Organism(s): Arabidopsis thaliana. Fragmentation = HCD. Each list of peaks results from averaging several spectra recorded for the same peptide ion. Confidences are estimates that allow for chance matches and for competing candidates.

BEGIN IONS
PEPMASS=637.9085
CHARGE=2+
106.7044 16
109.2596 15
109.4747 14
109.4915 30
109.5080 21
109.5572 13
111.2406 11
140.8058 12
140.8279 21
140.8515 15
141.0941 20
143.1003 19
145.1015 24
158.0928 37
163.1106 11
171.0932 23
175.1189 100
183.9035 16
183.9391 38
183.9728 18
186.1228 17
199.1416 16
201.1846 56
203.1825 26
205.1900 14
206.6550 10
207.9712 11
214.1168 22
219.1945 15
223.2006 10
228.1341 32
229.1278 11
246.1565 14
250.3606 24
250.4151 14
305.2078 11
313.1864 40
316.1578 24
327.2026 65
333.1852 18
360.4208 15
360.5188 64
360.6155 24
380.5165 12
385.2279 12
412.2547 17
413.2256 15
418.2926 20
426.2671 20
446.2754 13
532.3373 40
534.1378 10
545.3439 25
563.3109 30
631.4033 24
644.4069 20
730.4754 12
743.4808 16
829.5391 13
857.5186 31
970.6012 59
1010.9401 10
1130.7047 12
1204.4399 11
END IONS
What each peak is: {"158.0928": "y1-NH3", "175.1189": "y1", "229.1278": "y2-NH3", "246.1565": "y2", "305.2078": "whole tag", "313.1864": "internal NVV", "316.1578": "y3-NH3", "333.1852": "y3", "412.2547": "internal NVVV", "418.2926": "b1", "446.2754": "y4", "532.3373": "b2", "545.3439": "y5", "631.4033": "b3", "644.4069": "y6", "730.4754": "b4", "743.4808": "y7", "829.5391": "b5", "857.5186": "y8"}
Suggested sequence: [iTRAQ8plex]-LNVVVISAR - very strong
Modified residues: an iTRAQ 8-plex tag on the N-terminus
Share of listed intensity explained: 34%
Bonds covered: 8 of 8
Species: Arabidopsis thaliana
Residues whose order the peaks leave open: none